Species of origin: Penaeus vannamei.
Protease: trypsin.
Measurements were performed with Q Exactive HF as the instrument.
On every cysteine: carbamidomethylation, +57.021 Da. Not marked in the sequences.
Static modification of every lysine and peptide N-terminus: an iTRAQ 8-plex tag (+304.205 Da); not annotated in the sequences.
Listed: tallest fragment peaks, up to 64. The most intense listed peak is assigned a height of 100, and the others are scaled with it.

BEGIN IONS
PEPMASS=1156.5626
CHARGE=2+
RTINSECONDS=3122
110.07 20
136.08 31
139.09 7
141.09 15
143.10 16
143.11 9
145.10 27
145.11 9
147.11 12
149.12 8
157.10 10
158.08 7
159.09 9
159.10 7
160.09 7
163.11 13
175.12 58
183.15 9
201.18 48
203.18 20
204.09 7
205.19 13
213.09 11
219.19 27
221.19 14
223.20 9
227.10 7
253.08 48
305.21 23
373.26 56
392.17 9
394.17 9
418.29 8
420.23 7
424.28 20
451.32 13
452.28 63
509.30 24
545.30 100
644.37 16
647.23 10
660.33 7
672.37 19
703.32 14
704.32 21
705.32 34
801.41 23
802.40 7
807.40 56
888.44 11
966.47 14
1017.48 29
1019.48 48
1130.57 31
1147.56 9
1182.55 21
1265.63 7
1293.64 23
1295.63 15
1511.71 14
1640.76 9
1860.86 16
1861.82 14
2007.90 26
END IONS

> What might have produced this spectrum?
FGYESELYPDFDGDVVR
Match probability: 90%

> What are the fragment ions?
175.12 is y1+, 373.26 is y3+, 545.30 is y5+, 660.33 is y6+, 807.40 is y7+, 1019.48 is y9+, 1182.55 is y10+, 1295.63 is y11+, 1511.71 is y13+, 1640.76 is y14+, 452.28 is b1+, 509.30 is b2+, 672.37 is b3+, 801.41 is b4+, 888.44 is b5+, 1017.48 is b6+, 1130.57 is b7+, 1293.64 is b8+, 704.32 is y12-NH3++, 424.28 is a1+, 644.37 is a3+, 1147.56 is prec-H2O++, 213.09 is PD internal, 647.23 is PDFDGD internal, 136.08 is imm Y

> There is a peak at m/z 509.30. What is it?
mz=509.30; ion=b2+; description=the first 2 residues (FG), charge 1+

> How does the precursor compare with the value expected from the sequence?
That is an error of +6.7 ppm, since the calculated m/z is 1156.5549.

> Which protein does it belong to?
Serine/threonine-protein kinase RIO2 (C7M84_018760, A0A3R7PEM5), residues 277 to 293 (shared; other genes: 1).